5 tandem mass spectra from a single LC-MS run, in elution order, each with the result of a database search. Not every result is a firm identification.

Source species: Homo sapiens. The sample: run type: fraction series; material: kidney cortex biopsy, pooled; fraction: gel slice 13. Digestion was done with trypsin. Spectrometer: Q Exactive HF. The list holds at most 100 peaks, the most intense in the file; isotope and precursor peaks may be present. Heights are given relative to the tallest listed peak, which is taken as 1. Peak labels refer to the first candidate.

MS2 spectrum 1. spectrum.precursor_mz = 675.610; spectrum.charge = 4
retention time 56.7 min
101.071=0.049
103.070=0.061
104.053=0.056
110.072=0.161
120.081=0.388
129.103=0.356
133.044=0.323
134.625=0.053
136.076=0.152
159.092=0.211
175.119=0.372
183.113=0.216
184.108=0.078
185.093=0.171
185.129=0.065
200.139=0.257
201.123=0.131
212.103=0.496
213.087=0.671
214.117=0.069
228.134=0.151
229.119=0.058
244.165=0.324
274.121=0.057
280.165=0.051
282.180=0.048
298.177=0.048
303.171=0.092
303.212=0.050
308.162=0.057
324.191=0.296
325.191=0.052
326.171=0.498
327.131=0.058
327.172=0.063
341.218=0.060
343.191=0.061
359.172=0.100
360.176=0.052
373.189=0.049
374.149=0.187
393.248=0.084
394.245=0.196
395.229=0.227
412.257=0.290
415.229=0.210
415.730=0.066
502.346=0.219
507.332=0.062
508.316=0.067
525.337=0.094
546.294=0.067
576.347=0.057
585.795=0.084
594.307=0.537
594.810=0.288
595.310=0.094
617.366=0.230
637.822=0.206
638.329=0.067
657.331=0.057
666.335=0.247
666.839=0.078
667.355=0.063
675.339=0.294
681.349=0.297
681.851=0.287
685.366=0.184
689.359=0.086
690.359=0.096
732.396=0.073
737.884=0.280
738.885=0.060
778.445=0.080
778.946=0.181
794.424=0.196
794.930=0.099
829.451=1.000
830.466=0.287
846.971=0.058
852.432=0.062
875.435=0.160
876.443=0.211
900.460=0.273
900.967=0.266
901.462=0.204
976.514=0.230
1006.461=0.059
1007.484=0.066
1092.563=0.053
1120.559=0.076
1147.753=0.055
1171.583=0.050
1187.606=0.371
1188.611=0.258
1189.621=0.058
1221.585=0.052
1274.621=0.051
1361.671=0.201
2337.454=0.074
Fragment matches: 175.12 -> y1 +R; 303.21 -> y2 +K; 502.35 -> y4 +AK; 617.37 -> y5 +D; 732.40 -> y6 +D; 829.45 -> y7 +P; 415.23 -> y7^2+; 976.51 -> y8 +F; 326.17 -> y8^3+; 1187.61 -> y10 +PN; 594.31 -> y10^2+; 1274.62 -> y11 +S; 637.82 -> y11^2+; 1361.67 -> y12 +S; 681.35 -> y12^2+; 737.88 -> y13^2+ +L; 794.42 -> y14^2+ +L; 900.46 -> y16^2+ +PD; 228.13 -> b2 +QV; 341.22 -> b3 +L; 412.26 -> b4 +A; 525.34 -> b5 +L; 685.37 -> b6 +C(cam); 585.80 -> y10-17^2+; 324.19 -> b3-17; 394.25 -> b4-18; 395.23 -> b4-17; 507.33 -> b5-18; 508.32 -> b5-17; 667.36 -> b6-18; 1092.56 -> b10-18; 101.07 -> a1; 200.14 -> a2; 183.11 -> LS-18 internal; 184.11 -> NP-28 internal; 185.09 -> SP internal; 185.13 -> LA internal; 201.12 -> LS internal; 212.10 -> NP internal; 213.09 -> PD internal; 214.12 -> VN internal; 229.12 -> DL internal; 274.12 -> LC(cam) internal; 327.13 -> NPD internal; 359.17 -> PNF internal; 373.19 -> LC(cam)V internal; 374.15 -> C(cam)VN internal; 120.08 -> F immonium; 133.04 -> C(cam) immonium; 325.19 -> b3-17 M+1; 360.18 -> PNF internal M+1; 415.73 -> y7^2+ M+1; 594.81 -> y10^2+ M+1; 595.31 -> y10^2+ M+2; 638.33 -> y11^2+ M+1; 681.85 -> y12^2+ M+1; 794.93 -> y14^2+ M+1; 900.97 -> y16^2+ M+1; 901.46 -> y16^2+ M+2; 1188.61 -> y10 M+1; 1189.62 -> y10 M+2
Best match: QVLALC(cam)VNPDLLSSPNFPDDAKKR selected as M+2
Chance of being right: 0.95
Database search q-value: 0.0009

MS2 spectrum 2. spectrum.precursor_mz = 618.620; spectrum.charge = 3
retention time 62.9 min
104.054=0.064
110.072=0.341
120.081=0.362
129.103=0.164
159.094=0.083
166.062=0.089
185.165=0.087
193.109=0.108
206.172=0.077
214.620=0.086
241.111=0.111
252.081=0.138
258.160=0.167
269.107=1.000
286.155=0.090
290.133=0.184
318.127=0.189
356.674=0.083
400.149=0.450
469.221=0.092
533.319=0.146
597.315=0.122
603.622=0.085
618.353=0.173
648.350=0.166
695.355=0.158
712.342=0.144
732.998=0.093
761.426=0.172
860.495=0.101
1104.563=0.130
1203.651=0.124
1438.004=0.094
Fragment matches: 469.22 -> y3 +FM(ox)R; 597.32 -> y4 +K; 712.34 -> y5 +D; 356.67 -> y5^2+; 269.11 -> b2 +MH; 400.15 -> b3 +M; 533.32 -> y4-64; 761.43 -> y6-64; 860.50 -> y7-64; 1104.56 -> y9-64; 241.11 -> a2; 258.16 -> WV-28 internal; 286.16 -> WV internal; 290.13 -> MW-28 internal; 318.13 -> MW internal; 104.05 -> M immonium; 110.07 -> H immonium; 120.08 -> F immonium; 159.09 -> W immonium
Best match: MHMWVEDVLDKFM(ox)R selected as M+1
Chance of being right: 0.85
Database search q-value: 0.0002

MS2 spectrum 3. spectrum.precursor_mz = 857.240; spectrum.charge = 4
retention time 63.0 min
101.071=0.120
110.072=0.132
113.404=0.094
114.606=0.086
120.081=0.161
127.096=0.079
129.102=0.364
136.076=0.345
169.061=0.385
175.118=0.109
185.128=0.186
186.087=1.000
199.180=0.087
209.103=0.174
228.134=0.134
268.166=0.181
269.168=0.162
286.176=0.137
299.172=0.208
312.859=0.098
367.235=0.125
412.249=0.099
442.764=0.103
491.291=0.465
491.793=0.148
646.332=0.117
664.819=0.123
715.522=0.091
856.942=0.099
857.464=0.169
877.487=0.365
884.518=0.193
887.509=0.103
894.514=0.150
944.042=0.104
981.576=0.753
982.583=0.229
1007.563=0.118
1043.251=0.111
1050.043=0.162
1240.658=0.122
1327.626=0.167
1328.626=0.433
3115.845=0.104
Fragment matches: 175.12 -> y1 +R; 884.52 -> y8; 442.76 -> y8^2+; 981.58 -> y9 +P; 491.29 -> y9^2+; 1240.66 -> y11 +QM; 944.04 -> y17^2+; 186.09 -> b2 +GQ; 299.17 -> b3 +I; 412.25 -> b4 +L; 169.06 -> b2-17; 185.13 -> AL internal; 228.13 -> LN internal; 101.07 -> Q immonium; 110.07 -> H immonium; 491.79 -> y9^2+ M+1; 982.58 -> y9 M+1
Best match: GQILNLTQALKDNKSPLHLVQMPPVIVETAR selected as M+2
Chance of being right: 0.75
Close rivals: GQILNLTQALKDN(deam)KSPLHLVQMPPVIVETAR selected as M+1 (confidence 0.05); GQILN(deam)LTQALKDNKSPLHLVQMPPVIVETAR selected as M+1 (confidence 0.05)
The extra dalton could be deamidation or an isotope peak.

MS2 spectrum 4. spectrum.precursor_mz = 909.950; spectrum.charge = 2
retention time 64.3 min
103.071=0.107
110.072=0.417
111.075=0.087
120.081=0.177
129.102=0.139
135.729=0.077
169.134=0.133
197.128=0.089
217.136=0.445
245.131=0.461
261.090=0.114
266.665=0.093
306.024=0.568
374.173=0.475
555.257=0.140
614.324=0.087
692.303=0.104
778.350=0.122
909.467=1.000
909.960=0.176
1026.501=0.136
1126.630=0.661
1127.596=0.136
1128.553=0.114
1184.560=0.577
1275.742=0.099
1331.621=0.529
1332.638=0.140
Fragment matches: 1026.50 -> y8; 1184.56 -> y10 +GT; 245.13 -> b2 +LM; 374.17 -> b3 +E; 217.14 -> a2; 261.09 -> ME internal; 120.08 -> F immonium
Best match: LMEIFGTQC(cam)SYLLSR selected as M+1
Chance of being right: 0.90
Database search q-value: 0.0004

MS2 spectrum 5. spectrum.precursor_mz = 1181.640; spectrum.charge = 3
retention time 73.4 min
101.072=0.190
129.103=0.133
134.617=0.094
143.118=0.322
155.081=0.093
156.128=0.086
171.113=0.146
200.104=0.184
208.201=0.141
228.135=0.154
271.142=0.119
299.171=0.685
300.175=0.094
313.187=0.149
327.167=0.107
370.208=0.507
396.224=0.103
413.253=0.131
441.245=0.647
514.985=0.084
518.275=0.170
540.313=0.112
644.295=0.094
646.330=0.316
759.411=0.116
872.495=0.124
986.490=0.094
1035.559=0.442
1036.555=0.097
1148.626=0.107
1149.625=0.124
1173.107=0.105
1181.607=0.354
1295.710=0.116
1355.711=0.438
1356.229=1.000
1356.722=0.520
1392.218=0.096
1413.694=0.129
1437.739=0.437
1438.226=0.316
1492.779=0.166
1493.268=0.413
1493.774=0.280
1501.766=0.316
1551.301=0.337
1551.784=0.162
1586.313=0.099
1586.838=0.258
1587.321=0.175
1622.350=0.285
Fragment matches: 646.33 -> y6; 759.41 -> y7 +L; 872.50 -> y8 +L; 1035.56 -> y9 +Y; 1148.63 -> y10 +L; 1295.71 -> y11 +F; 1355.71 -> y23^2+; 1501.77 -> y25^2+ +Q(deam)Y; 1551.30 -> y26^2+ +V; 1586.84 -> y27^2+ +A; 1622.35 -> y28^2+ +A; 171.11 -> b2 +AV; 299.17 -> b3 +Q; 370.21 -> b4 +A; 441.25 -> b5 +A; 540.31 -> b6 +V; 1392.22 -> b24^2+; 1492.78 -> y25-18^2+; 1493.27 -> y25-17^2+; 143.12 -> a2; 413.25 -> a5; 200.10 -> QA internal; 228.14 -> VQ internal; 271.14 -> QAA internal; 101.07 -> Q immonium; 300.18 -> b3 M+1; 1036.56 -> y9 M+1; 1149.63 -> y10 M+1; 1493.77 -> y25-17^2+ M+1
Best match: AVQAAVQ(deam)YPYEVGIKKEEELFLYLLQSGQAR selected as M+1
Chance of being right: 0.90